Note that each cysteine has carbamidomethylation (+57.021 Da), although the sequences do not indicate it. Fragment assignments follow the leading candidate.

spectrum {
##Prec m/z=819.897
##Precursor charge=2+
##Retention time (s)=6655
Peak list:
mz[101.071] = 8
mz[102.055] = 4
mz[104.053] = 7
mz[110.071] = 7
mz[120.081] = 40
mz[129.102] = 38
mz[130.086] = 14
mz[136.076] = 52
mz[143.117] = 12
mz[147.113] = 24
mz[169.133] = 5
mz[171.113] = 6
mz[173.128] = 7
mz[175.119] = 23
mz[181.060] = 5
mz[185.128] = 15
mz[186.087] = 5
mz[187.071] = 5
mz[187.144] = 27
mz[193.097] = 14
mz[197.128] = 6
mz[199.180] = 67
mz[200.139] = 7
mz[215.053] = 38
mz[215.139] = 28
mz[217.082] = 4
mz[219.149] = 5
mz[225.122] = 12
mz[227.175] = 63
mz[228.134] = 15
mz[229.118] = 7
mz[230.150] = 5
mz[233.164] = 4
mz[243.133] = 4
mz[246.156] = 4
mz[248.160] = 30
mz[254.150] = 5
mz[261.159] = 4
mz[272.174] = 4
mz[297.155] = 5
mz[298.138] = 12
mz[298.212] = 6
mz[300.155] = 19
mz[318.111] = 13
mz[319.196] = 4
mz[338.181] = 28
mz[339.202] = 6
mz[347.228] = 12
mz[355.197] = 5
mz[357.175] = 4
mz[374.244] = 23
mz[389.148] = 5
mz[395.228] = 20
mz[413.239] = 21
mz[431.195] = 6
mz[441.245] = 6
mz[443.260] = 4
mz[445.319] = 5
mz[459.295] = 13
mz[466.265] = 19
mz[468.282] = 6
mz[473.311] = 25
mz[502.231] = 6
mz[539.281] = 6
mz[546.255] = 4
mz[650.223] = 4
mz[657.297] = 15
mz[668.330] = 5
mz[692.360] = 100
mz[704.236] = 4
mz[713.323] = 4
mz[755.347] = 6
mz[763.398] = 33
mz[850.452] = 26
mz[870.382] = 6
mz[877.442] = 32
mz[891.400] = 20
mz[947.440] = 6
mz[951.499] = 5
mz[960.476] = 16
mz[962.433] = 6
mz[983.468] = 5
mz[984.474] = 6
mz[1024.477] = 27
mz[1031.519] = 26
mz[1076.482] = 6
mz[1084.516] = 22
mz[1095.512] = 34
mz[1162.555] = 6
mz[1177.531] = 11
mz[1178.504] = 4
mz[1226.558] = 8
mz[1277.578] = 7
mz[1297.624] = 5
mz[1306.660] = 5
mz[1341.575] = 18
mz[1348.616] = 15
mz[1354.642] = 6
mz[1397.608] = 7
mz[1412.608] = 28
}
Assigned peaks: 102.055 (imm E), 104.053 (imm M), 120.081 (imm F), 129.102 (y1-H2O), 130.086 (y1-NH3), 147.113 (y1), 185.128 (int. LA), 186.087 (int. NA), 187.071 (int. AD), 199.180 (a2), 227.175 (b2), 230.150 (y2-H2O), 248.160 (y2), 298.138 (int. APE), 298.212 (b3), 318.111 (int. ADM), 389.148 (int. ADMA), 395.228 (y3), 413.239 (b4), 431.195 (int. LADM), 466.265 (y4), 546.255 (int. PEAFT), 692.360 (y6), 763.398 (y7), 877.442 (y8), 947.440 (b9), 960.476 (y9-CH4SO), 1024.477 (y9), 1031.519 (y10-CH4SO), 1095.512 (y10), 1162.555 (y11-CH4SO), 1226.558 (y11), 1277.578 (y12-CH4SO), 1341.575 (y12), 1348.616 (y13-CH4SO), 1412.608 (y13)
Putative IDs: {"ILADMAM(ox)NAPEAFTK": "99%"}
Mods: oxidation on M7
Elemental formula: C71H115N17O23S2
Calculated monoisotopic mass: 1637.7793 Da
Bond coverage: 12 of 14
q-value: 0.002
Order not shown by the fragments: P10-E11
Further peaks fit a co-eluting peptide: EIGYTNAAYGFDYR (2+, m/z 820.37): 175.119 (y1), 243.133 (b2), 300.155 (b3), 338.181 (y2), 657.297 (y5), 891.400 (y7), 962.433 (y8), 1076.482 (y9), 1177.531 (y10), 1397.608 (y12)

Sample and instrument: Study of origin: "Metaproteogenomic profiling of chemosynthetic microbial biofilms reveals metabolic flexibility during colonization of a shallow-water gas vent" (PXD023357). Experimental condition: organism: microbial mat metagenome (Epsilon- and Gammaproteobacteria); material: filamentous microbial biofilm; setting: shallow-water marine gas vent, about 3 m depth; extract: total protein, Laemmli buffer and urea, in-gel trypsin digest; method: label-free nanoLC-MS/MS, C18, Q Exactive HF, data-dependent acquisition. Proteins were proteolysed with trypsin.